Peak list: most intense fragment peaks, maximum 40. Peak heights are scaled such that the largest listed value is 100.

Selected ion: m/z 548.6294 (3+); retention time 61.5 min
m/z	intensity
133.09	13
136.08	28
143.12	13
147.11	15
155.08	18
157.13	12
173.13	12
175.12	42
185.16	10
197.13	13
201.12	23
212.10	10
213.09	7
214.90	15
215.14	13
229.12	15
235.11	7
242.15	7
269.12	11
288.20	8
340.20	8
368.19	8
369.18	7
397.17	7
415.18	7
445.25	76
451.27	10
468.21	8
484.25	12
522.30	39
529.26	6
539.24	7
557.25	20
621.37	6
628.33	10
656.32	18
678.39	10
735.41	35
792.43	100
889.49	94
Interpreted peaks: y1 +R at 175.12, y2 +L at 288.20, y3 +Y at 451.27, y4 +A at 522.30, y5 +V at 621.37, y6 +G at 678.39, y7 +G at 735.41, y8 +G at 792.43, y9 +P at 889.49, y9^2+ at 445.25, b3 +AAV at 242.15, b6 +EEG at 557.25, b7 +V at 656.32, b6-H2O at 539.24, a6 at 529.26, a7 at 628.33, int PG at 155.08, int VP at 197.13, int VE-CO at 201.12, int PGG at 212.10, int VE at 229.12, int AY at 235.11, int PGGG at 269.12, int PGGGV at 368.19, int VEEG at 415.18, immonium Y at 136.08
Best match: AAVEEGVVPGGGVAYLR
Certainty: 0.99
Mods: none; Chemical formula: C73H118N20O23; Calculated mass: 1642.8679 Da; Explained intensity: 81%; Backbone bonds with an ion: 12 of 16; Precursor neutral mass: 1642.866 Da

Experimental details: Protease: trypsin. MS instrument: Q Exactive.